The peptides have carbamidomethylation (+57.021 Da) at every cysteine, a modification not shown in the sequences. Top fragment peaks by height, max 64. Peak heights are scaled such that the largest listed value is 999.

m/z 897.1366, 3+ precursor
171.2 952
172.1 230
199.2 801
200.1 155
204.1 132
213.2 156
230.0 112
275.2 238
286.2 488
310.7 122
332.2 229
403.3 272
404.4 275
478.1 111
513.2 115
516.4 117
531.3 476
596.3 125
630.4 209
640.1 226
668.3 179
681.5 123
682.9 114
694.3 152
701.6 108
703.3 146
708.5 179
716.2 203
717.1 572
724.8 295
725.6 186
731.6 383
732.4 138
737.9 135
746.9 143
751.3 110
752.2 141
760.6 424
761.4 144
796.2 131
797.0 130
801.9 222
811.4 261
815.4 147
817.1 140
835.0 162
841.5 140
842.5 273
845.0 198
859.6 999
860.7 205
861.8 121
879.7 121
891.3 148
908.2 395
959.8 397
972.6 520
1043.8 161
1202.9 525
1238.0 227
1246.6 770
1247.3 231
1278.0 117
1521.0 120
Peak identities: y(2) +GK at 204.1, y(3) +A at 275.2, y(4) +G at 332.2, y(5) +A at 403.3, y(6) +Q at 531.3, y(7) +V at 630.4, y(10) +IQT at 972.6, y(15)^2 at 724.8, y(18)^2 +RPI at 908.2, y(23)^2 at 1202.9, y(24)^2 +S at 1246.6, b(2) +VV at 199.2, b(3) +S at 286.2, b(9)^2 at 516.4, y(9)-H2O at 841.5, a(2) at 171.2, y(8) or y(21)^3 at 731.6, b(16)^2 or y(9) at 859.6, parent-H2O^3 at 891.3
Leading candidate: VVSPDTFERPIYAGNAIQTVQAGAGK
Conf.: 99%
Molecular formula: C119H189N33O38; Calculated mass: 2688.3871 Da; Matched intensity: 50%; Bond coverage: 12 of 25; From protein: Electron transfer flavoprotein subunit alpha (Mchl_1823, B7KV15); Residues: 117-142; Species: Methylorubrum extorquens; Precursor neutral mass: 2688.388 Da

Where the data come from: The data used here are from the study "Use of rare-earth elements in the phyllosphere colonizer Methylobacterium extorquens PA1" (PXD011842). Organism of origin: Methylorubrum extorquens PA1. Sample details: strain: PA1; material: bacterial cells. The protein sample was treated with trypsin for digestion. The peptide ions were fragmented by HCD; the mass spectrometer was Orbitrap Fusion. Fragment m/z values are accurate only to about 0.5.